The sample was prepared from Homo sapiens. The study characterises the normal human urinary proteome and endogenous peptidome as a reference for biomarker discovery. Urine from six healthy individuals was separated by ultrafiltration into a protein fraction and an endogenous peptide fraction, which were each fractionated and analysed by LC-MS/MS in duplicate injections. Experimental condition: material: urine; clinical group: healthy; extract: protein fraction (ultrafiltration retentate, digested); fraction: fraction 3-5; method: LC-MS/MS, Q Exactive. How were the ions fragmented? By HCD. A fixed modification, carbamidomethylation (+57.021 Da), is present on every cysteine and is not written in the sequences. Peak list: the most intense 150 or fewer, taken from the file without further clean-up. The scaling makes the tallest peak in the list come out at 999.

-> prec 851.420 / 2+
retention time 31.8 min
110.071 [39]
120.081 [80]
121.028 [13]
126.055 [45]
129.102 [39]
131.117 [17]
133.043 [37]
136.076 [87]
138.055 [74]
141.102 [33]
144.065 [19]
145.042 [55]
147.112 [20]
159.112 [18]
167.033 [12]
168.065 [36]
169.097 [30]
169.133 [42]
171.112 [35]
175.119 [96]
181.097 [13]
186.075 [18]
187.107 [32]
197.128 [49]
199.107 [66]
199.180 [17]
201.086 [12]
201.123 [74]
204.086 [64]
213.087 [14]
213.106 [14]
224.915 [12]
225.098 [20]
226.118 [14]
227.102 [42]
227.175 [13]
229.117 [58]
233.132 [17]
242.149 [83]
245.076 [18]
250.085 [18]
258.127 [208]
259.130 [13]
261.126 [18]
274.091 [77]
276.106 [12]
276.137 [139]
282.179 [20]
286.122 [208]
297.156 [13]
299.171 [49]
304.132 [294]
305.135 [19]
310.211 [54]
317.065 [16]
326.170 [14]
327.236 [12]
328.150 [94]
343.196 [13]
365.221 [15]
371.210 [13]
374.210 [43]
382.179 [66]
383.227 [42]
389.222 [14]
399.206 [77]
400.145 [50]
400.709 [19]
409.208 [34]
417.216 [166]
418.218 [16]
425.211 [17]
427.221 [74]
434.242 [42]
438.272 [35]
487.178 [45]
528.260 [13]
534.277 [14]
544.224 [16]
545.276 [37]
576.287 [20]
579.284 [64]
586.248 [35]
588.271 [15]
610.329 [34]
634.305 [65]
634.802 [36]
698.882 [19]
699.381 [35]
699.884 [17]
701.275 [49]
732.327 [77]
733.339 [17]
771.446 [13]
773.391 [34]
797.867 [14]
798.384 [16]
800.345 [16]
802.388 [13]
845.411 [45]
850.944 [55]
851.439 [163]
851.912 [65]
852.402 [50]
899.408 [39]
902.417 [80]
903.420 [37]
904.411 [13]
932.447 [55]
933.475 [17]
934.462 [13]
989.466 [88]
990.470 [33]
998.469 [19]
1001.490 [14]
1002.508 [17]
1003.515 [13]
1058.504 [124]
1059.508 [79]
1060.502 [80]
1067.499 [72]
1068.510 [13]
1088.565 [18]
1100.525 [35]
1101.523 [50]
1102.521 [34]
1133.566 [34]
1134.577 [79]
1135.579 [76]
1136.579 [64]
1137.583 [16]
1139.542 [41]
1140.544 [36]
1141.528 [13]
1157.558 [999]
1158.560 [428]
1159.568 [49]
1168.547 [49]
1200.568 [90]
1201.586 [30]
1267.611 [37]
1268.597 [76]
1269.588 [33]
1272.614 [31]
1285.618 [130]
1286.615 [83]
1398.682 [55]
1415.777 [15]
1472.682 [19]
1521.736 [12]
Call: [Carbamyl]-M[Oxidation]LLQPAGSLGSYSYR
Reliability: 99%
Theoretical neutral mass: 1700.8192 Da | Share of listed intensity explained: 50% | Bonds covered: 11 of 14 | Protein: Prostaglandin-H2 D-isomerase (PTGDS, P41222) | Organism: Homo sapiens
Assignments: y1 at 175.119, y3 at 425.211, y4 at 588.271, y6 at 732.327, y7 at 845.411, y8 at 932.447, y9 at 989.466, y10 at 1060.502, y11 at 1157.558, y11^2+ at 579.284, y12 at 1285.618, y13 at 1398.682, b2 at 304.132, b3 at 417.216, b4 at 545.276, y11-18 at 1139.542, y12-18 at 1267.611, y12-17 at 1268.597, y12-18^2+ at 634.305, b2-18 at 286.122, b3-18 at 399.206, a2 at 276.137, a3 at 389.222, internal PA-28 at 141.102, internal PA at 169.097, internal LG at 171.112, internal LL-28 at 199.180, internal SL at 201.123, internal QP at 226.118, internal LL at 227.175, internal LQ at 242.149, internal QPA at 297.156, imm. Y at 136.076, b2 isotope at 305.135, b3 isotope at 418.218, y12-18^2+ isotope at 634.802, y9 isotope at 990.470, y11-18 isotope at 1140.544, y11 isotope at 1158.560, y11 2nd isotope at 1159.568, y12 isotope at 1286.615